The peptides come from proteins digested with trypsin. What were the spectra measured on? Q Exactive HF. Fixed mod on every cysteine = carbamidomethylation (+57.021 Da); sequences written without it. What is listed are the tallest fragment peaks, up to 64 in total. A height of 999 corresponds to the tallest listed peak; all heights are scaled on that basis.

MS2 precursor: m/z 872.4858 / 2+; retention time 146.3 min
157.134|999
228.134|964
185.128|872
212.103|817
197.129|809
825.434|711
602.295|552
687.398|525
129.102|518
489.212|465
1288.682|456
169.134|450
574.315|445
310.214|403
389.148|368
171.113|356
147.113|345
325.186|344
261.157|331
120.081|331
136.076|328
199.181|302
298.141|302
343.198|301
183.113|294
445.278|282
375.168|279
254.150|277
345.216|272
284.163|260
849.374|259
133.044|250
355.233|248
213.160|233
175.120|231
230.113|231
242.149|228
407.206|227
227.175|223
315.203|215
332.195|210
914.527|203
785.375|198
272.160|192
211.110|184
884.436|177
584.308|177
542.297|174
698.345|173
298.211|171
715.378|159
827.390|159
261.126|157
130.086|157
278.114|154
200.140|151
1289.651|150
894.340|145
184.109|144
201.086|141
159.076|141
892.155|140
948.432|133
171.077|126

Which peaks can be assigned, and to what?
  157.134 a2
  185.128 b2
  602.295 int(PNYNI)
  687.398 y6
  129.102 y1-H2O
  1288.682 y11
  574.315 y5
  147.113 y1
  261.157 y2
  136.076 imm Y
  445.278 y4
  375.168 int(PNY)
  254.150 int(IGT-H2O)
  355.233 b4
  332.195 y3
  914.527 y8
  272.160 int(IGT)
  298.211 b3
  715.378 y13-NH3 2+
  130.086 y1-NH3

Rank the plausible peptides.
ALIGTPNYNILELANK (confidence 99%)

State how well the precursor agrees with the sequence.
Calc. m/z 872.4856, error +0.2 ppm.

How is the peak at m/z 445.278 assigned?
m/z 445.278 = y4; the last 4 residues (LANK), charge 1+.

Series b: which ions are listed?
b2, b3 and b4.

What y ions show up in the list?
y1, y2, y3, y4, y5, y6, y8 and y11.